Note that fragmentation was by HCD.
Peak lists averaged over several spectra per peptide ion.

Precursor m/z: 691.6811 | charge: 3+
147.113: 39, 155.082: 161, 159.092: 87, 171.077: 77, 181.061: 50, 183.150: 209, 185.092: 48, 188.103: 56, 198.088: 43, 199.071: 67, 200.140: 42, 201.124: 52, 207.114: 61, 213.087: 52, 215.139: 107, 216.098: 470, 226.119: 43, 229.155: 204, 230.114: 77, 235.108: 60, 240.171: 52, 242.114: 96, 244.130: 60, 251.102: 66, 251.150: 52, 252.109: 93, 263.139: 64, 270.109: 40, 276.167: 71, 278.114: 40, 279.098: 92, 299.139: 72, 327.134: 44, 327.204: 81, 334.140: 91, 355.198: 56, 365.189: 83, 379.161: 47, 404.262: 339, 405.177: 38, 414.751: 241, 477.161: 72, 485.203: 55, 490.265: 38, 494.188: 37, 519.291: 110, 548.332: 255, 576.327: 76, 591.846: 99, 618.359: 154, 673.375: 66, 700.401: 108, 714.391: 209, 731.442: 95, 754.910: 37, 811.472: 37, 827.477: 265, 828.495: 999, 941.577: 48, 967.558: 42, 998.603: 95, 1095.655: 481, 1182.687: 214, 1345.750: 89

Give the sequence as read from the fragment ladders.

Precursor (3+) at m/z 691.6811: neutral mass 2072.021 Da.

y series | from C-terminus | start H2O + H+ (19.018):
y1 147.113: +128.095 = K
y3 404.262: +257.149 = possibly E + K, or R + T
y4 519.291: +115.029 = D
y5 618.359: +99.068 = V
y6 731.442: +113.083 = L/I
y7 828.495: +97.053 = P
y8 941.577: +113.082 = L/I
y9 998.603: +57.026 = G
y10 1095.655: +97.052 = P
y11 1182.687: +87.032 = S
y12 1345.750: +163.063 = Y
Step from the last y ion to MH+: 727.28 = an unassigned stretch

Series: b; read from: N-terminus; start: a proton (1.007):
b2 216.098: +215.091 = possibly N + T, or Q + S
b3 379.161: +163.063 = Y
b4 494.188: +115.027 = D

Joining the ladders at b 494.188 and y 1345.750: 234.10 = possibly A + Y, or F + S, or H + P

Sequence with mass gaps: <215.091>YD<234.10>YSPGLPLVD<257.149>K. Mass does not tell L from I, so L stands for either.

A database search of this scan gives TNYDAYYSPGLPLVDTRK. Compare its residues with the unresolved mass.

TN weighs 215.091, for the gap of 215.091.
AY weighs 234.100, for the gap of 234.10.
TR weighs 257.149, for the gap of 257.149.
The peptide's calculated mass is 2072.021 Da.

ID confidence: secure
Assignments: y(1) = 147.113 | internal PG = 155.082 | internal SP = 185.092 | a(2) = 188.103 | b(2)-H2O = 198.088 | b(2)-NH3 = 199.071 | internal AY-CO = 207.114 | b(2) = 216.098 | internal AY = 235.108 | internal SPG = 242.114 | internal YS = 251.102 | internal NY = 278.114 | internal YD = 279.098 | internal YY-CO = 299.139 | internal YY = 327.134 | internal SPGL = 355.198 | b(3) = 379.161 | y(3) = 404.262 | internal YSPG = 405.177 | y(7)++ = 414.751 | b(4)-NH3 = 477.161 | internal AYYS = 485.203 | b(4) = 494.188 | y(4) = 519.291 | y(10)++ = 548.332 | y(11)++ = 591.846 | y(5) = 618.359 | y(12)++ = 673.375 | y(6) = 731.442 | y(13)++ = 754.910 | y(7)-NH3 = 811.472 | y(7) = 828.495 | y(8) = 941.577 | y(9) = 998.603 | y(10) = 1095.655 | y(11) = 1182.687 | y(12) = 1345.750